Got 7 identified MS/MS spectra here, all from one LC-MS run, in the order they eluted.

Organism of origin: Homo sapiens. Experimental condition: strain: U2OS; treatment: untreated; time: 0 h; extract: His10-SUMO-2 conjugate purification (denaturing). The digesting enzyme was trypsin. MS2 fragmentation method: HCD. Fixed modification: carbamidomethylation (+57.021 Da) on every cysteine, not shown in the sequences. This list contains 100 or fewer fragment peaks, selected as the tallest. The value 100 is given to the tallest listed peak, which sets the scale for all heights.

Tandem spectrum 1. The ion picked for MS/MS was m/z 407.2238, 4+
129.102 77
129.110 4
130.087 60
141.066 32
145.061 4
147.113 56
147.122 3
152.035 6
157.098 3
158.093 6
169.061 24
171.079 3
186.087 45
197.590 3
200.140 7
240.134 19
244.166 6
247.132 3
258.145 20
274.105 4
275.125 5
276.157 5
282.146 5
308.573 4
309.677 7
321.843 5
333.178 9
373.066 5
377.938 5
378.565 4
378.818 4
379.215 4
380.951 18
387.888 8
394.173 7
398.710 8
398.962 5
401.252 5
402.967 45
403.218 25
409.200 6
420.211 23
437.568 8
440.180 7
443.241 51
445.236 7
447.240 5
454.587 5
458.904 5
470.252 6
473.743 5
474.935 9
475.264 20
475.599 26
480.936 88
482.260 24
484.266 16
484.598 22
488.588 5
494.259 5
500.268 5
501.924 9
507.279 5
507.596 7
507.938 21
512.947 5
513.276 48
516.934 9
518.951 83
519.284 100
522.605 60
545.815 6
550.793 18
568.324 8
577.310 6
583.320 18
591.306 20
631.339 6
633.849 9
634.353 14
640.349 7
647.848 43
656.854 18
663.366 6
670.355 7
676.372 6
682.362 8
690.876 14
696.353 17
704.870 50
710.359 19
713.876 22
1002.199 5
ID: ANLARHHRLHSGEK - high, 99%
Modified residues: none
Intensity explained: 50%
Protein: Zinc finger protein 813 (ZNF813, Q6ZN06)
Organism: Homo sapiens
Measured neutral mass: 1624.866 Da
Fragment annotation: {"y1-H2O": 129.10, "y1-NH3": 130.09, "y1": 147.11, "a2": 158.09, "b2-NH3": 169.06, "b2": 186.09, "y2-H2O": 258.15, "internal-SGE": 274.11, "y2": 276.16, "b3-NH3": 282.15, "y8(3+)": 321.84, "y3": 333.18, "p-NH3(4+)": 402.97, "p-NH3(4+)+i": 403.22, "y4": 420.21, "y11(3+)": 443.24, "b8-NH3(2+)": 470.25, "y8-NH3(2+)": 473.74, "y12(3+)": 480.94, "y8(2+)": 482.26, "y13(3+)": 518.95, "y13(3+)+i": 519.28, "y9(2+)": 550.79, "b6": 663.37, "y6": 670.36}

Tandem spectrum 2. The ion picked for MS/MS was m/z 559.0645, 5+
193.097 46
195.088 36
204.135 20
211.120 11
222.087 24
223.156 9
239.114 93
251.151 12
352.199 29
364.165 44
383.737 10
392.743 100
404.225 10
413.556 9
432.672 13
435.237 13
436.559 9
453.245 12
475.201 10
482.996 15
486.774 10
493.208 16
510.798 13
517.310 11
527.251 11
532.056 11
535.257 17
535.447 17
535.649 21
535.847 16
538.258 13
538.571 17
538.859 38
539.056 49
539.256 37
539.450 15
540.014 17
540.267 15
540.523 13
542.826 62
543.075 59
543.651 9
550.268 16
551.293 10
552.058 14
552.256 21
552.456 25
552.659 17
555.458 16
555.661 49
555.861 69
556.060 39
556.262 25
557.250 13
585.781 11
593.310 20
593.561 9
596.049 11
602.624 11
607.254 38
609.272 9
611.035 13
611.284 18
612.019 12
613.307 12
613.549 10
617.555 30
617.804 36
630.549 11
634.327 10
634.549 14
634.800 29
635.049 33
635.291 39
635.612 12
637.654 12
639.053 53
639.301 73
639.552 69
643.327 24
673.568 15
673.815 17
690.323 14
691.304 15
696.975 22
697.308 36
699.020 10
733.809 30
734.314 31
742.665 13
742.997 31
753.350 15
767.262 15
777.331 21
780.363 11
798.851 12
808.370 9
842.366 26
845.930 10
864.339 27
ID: THLTLHQRNHSGERPYPCNECGK - high, 99%
Modified residues: only the fixed ones
Intensity explained: 38%
Protein: RB-associated KRAB zinc finger protein (RBAK, Q9NYW8)
Organism: Homo sapiens
Measured neutral mass: 2790.286 Da
Fragment annotation: {"y2": 204.14, "a2": 211.12, "b2": 239.11, "b3": 352.20, "y3": 364.17, "b10(3+)": 413.56, "y7(2+)": 432.67, "b4-H2O": 435.24, "b4": 453.25, "y4-H2O": 475.20, "y4": 493.21, "y22(5+)": 538.86, "y22(5+)+i": 539.06, "y22(5+)+2i": 539.26, "b9(2+)": 551.29, "p-H2O(5+)": 555.46, "p-NH3(5+)": 555.66, "p-NH3(5+)+i": 555.86, "p-NH3(5+)+2i": 556.06, "p-NH3(5+)+3i": 556.26, "y5": 607.25, "b16(3+)": 643.33, "y17(3+)": 696.98, "y17(3+)+i": 697.31, "y12(2+)": 733.81, "y12(2+)+i": 734.31, "y18(3+)": 742.67, "y18(3+)+i": 743.00, "y13(2+)": 777.33, "y19(3+)": 780.36, "y7": 864.34}

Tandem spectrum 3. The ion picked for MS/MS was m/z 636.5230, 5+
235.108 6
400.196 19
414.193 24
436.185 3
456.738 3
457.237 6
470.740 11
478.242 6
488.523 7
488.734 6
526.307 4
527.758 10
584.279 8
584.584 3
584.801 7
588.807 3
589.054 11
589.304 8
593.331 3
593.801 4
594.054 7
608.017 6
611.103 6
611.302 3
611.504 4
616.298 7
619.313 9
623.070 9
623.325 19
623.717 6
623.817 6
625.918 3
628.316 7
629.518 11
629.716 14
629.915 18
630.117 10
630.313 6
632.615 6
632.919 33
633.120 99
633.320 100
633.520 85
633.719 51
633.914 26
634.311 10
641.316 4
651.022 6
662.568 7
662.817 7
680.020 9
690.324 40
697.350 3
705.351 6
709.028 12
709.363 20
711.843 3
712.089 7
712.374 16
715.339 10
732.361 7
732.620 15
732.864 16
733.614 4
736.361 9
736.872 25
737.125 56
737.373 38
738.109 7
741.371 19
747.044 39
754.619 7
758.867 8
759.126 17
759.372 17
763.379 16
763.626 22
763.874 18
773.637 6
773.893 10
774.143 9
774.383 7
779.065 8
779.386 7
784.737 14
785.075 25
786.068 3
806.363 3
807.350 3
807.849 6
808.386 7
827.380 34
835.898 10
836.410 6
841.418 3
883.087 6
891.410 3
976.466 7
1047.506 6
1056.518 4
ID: SFSRPDHLNSHVRQVHSTERPFKCEK - fairly high, 90%
Modified residues: only the fixed ones
Intensity explained: 37%
Protein: Myc-associated zinc finger protein (MAZ, P56270)
Organism: Homo sapiens
Measured neutral mass: 3177.579 Da
Fragment annotation: {"b2": 235.11, "b7(2+)": 414.19, "y3": 436.19, "b8(2+)": 470.74, "b4": 478.24, "b9(2+)": 527.76, "p-H2O(5+)": 632.92, "p-NH3(5+)": 633.12, "b16(3+)": 633.32, "y10(2+)": 641.32, "y16(3+)": 680.02, "b6": 690.32, "y17(3+)": 709.03, "y17(3+)+i": 709.36, "y18(3+)": 747.04, "b13-NH3(2+)": 758.87, "y12(2+)": 759.37, "y19(3+)": 784.74, "y19(3+)+i": 785.08, "b7": 827.38}

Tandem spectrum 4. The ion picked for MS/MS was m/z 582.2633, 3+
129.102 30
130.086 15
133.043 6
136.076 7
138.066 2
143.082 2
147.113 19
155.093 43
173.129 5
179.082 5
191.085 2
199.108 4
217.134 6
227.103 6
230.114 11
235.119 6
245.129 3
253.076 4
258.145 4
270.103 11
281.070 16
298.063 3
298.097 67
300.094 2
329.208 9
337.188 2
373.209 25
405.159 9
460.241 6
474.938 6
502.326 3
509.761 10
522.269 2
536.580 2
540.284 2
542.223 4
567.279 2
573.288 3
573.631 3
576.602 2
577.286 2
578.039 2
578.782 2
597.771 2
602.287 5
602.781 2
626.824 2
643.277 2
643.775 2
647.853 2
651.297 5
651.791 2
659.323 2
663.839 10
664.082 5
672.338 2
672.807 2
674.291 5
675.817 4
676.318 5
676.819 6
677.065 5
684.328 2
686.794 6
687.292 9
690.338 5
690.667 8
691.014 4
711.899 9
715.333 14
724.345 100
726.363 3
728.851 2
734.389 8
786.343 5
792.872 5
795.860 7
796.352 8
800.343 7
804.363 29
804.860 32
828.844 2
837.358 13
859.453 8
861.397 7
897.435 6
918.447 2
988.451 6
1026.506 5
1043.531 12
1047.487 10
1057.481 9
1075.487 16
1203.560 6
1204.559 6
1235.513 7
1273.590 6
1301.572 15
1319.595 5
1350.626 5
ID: HCPFCPRGLCSPEK - high, 99%
Modified residues: only the fixed ones
Intensity explained: 55%
Protein: Zinc finger transcription factor Trps1 (TRPS1, Q9UHF7)
Organism: Homo sapiens
Measured neutral mass: 1743.768 Da
Fragment annotation: {"y1-H2O": 129.10, "y1-NH3": 130.09, "imm. C(cam)": 133.04, "y1": 147.11, "internal-PE-CO": 199.11, "internal-PF-CO": 217.13, "internal-PE": 227.10, "internal-PF": 245.13, "y2-H2O": 258.15, "a2": 270.10, "b2": 298.10, "y3": 373.21, "internal-CPF": 405.16, "y4": 460.24, "y9(2+)": 522.27, "y13(3+)": 536.58, "b4": 542.22, "y10(2+)": 602.29, "b10(2+)": 643.28, "b10(2+)+i": 643.78, "y11(2+)": 675.82, "y11(2+)+i": 676.32, "y11(2+)+2i": 676.82, "b11(2+)": 686.79, "b11(2+)+i": 687.29, "internal-PFCPRG": 715.33, "y12(2+)": 724.35, "y13(2+)": 804.36, "y13(2+)+i": 804.86, "y9-NH3": 1026.51, "y9": 1043.53, "y10": 1203.56, "y10+i": 1204.56, "y11": 1350.63}

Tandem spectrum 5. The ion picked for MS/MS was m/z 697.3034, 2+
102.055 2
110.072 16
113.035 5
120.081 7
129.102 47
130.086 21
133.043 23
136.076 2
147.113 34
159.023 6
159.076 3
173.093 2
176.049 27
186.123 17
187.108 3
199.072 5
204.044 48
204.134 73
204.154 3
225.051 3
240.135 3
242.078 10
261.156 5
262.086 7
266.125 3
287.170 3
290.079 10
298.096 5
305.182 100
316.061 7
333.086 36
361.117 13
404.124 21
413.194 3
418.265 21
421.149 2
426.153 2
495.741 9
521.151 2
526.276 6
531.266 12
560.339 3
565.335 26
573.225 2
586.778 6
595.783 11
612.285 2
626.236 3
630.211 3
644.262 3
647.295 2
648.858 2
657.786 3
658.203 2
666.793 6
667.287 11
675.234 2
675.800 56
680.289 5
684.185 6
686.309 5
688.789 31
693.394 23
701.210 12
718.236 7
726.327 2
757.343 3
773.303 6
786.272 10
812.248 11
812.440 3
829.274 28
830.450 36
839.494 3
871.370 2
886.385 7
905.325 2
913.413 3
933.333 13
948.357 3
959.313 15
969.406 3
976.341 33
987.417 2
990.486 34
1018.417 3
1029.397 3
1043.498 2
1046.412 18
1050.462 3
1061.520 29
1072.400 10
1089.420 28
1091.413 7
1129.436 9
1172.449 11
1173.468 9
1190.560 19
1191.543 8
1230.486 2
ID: [Carbamyl]-CEACHQFITGK - high, 99%
Modified residues: carbamylation on the N-terminus
Intensity explained: 74%
Protein: Actin-binding LIM protein 1 (ABLIM1, O14639)
Organism: Homo sapiens
Measured neutral mass: 1392.592 Da
Fragment annotation: {"imm. E": 102.06, "imm. H": 110.07, "imm. F": 120.08, "y1-H2O": 129.10, "y1-NH3": 130.09, "imm. C(cam)": 133.04, "y1": 147.11, "internal-TG": 159.08, "a1": 176.05, "y2-H2O": 186.12, "y2-NH3": 187.11, "b1": 204.04, "y2": 204.13, "internal-HQ": 266.13, "y3-H2O": 287.17, "internal-CH": 298.10, "y3": 305.18, "b2": 333.09, "internal-EAC": 361.12, "b3": 404.12, "internal-HQF": 413.19, "y4": 418.27, "internal-CHQ": 426.15, "y8(2+)": 495.74, "internal-HQFI": 526.28, "y9(2+)": 531.27, "y5": 565.34, "internal-CHQF": 573.23, "y10-H2O(2+)": 586.78, "y10(2+)": 595.78, "p-NH3(2+)": 688.79, "y6": 693.39, "b5": 701.21, "b6-NH3": 812.25, "y7-H2O": 812.44, "b6": 829.27, "y7": 830.45, "b7-NH3": 959.31, "b7": 976.34, "y8": 990.49, "y9": 1061.52, "b8-NH3": 1072.40, "b8": 1089.42, "y10": 1190.56}

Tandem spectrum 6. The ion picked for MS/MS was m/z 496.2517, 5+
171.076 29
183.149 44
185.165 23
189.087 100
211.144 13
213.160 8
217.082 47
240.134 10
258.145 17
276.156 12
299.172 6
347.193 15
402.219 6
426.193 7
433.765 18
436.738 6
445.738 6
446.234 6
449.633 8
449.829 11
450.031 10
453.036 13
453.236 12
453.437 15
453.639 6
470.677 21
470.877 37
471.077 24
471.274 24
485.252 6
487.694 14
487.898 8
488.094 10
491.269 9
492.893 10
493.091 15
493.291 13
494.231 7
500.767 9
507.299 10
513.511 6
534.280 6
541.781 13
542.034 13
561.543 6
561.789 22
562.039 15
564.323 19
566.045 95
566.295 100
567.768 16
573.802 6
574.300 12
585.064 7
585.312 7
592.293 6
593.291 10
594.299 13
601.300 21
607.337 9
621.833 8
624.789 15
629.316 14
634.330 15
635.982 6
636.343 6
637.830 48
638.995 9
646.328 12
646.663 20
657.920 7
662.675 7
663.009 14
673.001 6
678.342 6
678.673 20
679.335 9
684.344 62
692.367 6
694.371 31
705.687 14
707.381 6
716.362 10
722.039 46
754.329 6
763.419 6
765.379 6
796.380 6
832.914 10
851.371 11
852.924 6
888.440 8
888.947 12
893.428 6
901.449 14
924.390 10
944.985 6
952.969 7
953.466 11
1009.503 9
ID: SEPLNHRGQSEDNFLRHLAEK - high, 99%
Modified residues: none
Intensity explained: 27%
Protein: Zinc finger protein 652 (ZNF652, Q9Y2D9)
Organism: Homo sapiens
Measured neutral mass: 2476.222 Da
Fragment annotation: {"a2": 189.09, "b2": 217.08, "y2-H2O": 258.15, "y2": 276.16, "y5(2+)": 299.17, "y3": 347.19, "y7(2+)": 433.77, "y19(5+)": 453.04, "y19(5+)+i": 453.24, "y19(5+)+2i": 453.44, "y19(5+)+3i": 453.64, "y8(2+)": 507.30, "y9(2+)": 564.32, "y10(2+)": 621.83, "y16(3+)": 646.33, "y16(3+)+i": 646.66, "y17(3+)": 684.34, "y18(3+)": 722.04}

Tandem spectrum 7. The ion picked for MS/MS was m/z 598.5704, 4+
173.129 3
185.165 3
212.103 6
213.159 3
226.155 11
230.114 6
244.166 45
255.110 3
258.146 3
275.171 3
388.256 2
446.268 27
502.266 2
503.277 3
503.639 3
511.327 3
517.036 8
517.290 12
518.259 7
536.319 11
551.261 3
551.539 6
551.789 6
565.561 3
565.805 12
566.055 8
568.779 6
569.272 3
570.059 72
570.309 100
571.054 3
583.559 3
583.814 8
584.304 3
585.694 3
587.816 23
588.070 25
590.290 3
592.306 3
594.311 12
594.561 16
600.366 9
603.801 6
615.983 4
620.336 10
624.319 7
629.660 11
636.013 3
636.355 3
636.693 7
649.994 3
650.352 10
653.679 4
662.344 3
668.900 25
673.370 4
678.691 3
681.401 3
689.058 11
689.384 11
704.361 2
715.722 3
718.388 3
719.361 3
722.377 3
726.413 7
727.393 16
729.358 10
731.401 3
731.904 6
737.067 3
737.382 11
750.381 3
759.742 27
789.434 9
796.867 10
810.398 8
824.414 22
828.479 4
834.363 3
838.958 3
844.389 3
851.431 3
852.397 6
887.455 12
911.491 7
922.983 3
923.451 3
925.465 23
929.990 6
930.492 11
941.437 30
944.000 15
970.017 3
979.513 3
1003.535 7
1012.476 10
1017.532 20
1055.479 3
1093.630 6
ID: [Carbamyl]-APDNRETLDHKPRVTNIFPK - fairly high, 90%
Modified residues: carbamylation on the N-terminus
Intensity explained: 46%
Protein: Dolichyl-diphosphooligosaccharide--protein glycosyltransferase subunit STT3B (STT3B, Q8TCJ2)
Organism: Homo sapiens
Measured neutral mass: 2390.252 Da
Fragment annotation: {"b2": 212.10, "y2-H2O": 226.16, "y2": 244.17, "y11(3+)": 446.27, "y17(4+)": 517.04, "y17(4+)+i": 517.29, "y9(2+)": 536.32, "y19(4+)": 570.06, "y19(4+)+i": 570.31, "p-NH3(4+)": 594.31, "p-NH3(4+)+i": 594.56, "y10(2+)": 600.37, "y11(2+)": 668.90, "internal-PRVTNI": 681.40, "y17(3+)": 689.06, "y12(2+)": 726.41, "y18(3+)": 727.39, "y19(3+)": 759.74, "b15(2+)": 887.46, "b9": 1055.48}